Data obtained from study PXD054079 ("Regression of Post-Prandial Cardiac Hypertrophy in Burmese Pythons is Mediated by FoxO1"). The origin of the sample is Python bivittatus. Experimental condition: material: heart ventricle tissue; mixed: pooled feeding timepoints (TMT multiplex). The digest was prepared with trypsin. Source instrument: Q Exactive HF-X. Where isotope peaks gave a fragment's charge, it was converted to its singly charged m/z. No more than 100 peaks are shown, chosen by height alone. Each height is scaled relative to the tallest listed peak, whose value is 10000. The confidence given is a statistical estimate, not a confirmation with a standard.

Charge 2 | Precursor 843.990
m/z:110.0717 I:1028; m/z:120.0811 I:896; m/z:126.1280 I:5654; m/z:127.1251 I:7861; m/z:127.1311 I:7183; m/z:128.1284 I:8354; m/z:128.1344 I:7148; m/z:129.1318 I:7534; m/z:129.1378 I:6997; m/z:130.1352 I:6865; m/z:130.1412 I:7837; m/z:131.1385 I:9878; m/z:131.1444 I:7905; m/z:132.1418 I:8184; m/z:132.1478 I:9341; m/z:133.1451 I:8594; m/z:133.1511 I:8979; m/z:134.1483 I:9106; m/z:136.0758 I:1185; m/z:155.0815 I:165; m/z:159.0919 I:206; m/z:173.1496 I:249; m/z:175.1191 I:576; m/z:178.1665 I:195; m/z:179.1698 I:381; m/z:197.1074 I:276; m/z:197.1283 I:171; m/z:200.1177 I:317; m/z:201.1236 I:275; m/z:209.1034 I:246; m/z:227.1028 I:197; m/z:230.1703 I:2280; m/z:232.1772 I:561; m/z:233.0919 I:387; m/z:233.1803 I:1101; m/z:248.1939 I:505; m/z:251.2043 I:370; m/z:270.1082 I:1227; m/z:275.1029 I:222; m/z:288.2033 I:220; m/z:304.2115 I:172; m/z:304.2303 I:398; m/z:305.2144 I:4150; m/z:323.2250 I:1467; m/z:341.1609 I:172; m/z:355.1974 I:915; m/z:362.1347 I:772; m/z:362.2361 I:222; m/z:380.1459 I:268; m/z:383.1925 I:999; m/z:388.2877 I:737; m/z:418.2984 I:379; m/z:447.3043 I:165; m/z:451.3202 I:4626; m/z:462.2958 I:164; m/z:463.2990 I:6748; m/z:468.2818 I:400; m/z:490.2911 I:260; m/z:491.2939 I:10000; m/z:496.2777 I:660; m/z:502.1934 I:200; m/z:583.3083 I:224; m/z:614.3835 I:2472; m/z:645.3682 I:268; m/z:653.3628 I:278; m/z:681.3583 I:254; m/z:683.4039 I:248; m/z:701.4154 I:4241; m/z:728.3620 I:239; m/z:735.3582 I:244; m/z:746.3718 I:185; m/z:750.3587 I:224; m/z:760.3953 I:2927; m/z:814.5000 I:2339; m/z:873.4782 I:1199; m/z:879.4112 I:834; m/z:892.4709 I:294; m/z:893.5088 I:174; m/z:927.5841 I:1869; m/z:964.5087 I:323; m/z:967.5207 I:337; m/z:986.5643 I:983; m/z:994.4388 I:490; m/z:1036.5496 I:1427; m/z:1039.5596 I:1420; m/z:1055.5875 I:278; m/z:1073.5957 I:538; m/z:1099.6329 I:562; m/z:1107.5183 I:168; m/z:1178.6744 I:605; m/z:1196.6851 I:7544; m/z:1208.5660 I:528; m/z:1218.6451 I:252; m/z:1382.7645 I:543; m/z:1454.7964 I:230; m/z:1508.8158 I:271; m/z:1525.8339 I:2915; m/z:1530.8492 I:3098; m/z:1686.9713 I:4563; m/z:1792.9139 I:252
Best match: [TMTpro]-WPGDILSYK[TMTpro] (confidence 99%)
Modified residues: a TMTpro tag on the N-terminus and a TMTpro tag on K9; Chemical formula: C68[13C]14H125N13[15N]4O20; Monoisotopic mass: 1685.9638 Da; Cleavages seen: 8 of 8; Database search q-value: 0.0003; Observed mass: 1685.965 Da
Peak identities: 451.3202 y1 +K[TMTpro], 614.3835 y2 +Y, 701.4154 y3 +S, 814.5000 y4 +L, 927.5841 y5 +I, 1099.6329 y7 +GD, 1196.6851 y8 +P, 491.2939 b1 +[TMTpro]-W, 645.3682 b3 +PG, 760.3953 b4 +D, 873.4782 b5 +I, 986.5643 b6 +L, 1073.5957 b7 +S, 683.4039 y3-H2O, 1178.6744 y8-H2O, 1055.5875 b7-H2O, 1218.6451 b8-H2O, 463.2990 a1, 1686.9713 prec, 155.0815 internal PG, 201.1236 internal LS, 270.1082 internal PGD, 383.1925 internal PGDI, 496.2777 internal PGDIL, 583.3083 internal PGDILS, 136.0758 Y immonium, 159.0919 W immonium, 305.2144 cleaved tag, 126.1280 tag reporter, 127.1251 tag reporter, 127.1311 tag reporter, 128.1284 tag reporter, 128.1344 tag reporter, 129.1318 tag reporter, 129.1378 tag reporter, 130.1352 tag reporter, 130.1412 tag reporter, 131.1385 tag reporter, 131.1444 tag reporter, 132.1418 tag reporter, 132.1478 tag reporter, 133.1451 tag reporter, 133.1511 tag reporter, 134.1483 tag reporter